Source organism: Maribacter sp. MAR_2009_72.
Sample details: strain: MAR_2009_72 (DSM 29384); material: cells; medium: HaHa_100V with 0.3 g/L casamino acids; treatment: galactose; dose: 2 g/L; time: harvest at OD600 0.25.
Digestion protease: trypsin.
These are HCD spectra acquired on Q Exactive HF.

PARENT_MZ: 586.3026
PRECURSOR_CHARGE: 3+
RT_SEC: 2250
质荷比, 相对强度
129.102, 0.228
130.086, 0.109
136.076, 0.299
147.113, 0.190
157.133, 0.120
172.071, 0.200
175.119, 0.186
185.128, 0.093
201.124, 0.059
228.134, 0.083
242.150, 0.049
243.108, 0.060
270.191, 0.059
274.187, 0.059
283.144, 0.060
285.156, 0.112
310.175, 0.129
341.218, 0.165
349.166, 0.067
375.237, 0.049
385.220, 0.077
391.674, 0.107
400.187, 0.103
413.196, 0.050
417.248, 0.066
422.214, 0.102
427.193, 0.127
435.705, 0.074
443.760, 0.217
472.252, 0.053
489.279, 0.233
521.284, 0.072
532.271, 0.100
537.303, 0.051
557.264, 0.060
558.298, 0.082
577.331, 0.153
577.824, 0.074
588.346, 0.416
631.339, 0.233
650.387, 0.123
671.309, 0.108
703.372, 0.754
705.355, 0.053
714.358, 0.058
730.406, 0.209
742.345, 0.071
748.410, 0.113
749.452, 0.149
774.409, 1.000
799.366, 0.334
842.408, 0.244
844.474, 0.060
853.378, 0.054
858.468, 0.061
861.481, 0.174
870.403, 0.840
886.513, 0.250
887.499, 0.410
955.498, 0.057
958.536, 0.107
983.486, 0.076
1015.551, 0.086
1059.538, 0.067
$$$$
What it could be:
1. LRN(deam)GDNAGALADVNTVR | very high
Mods: deamidation on N3 | Error: -0.2 ppm | Intensity explained: 60% | Bonds covered: 14 of 16 | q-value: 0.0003 | Measured neutral mass: 1755.886 Da | Order taken from the database: L1-R2, G4-D5
Assigned peaks: int. AL-CO 157.13, y1 175.12, int. AL 185.13, int. TV 201.12, int. GAL 242.15, int. NAG 243.11, b2 270.19, y2 274.19, y3 375.24, b3 385.22, b8-NH3^2+ 391.67, b8^2+ 400.19, b9-NH3^2+ 427.19, b9^2+ 435.71, y4-NH3 472.25, y4 489.28, b5 557.26, y5 588.35, b6 671.31, y6 703.37, b7 742.35, y7 774.41, b8 799.37, a9 842.41, b9-NH3 853.38, b9 870.40, y8 887.50, a10 955.50, y9 958.54, b10 983.49, y10 1015.55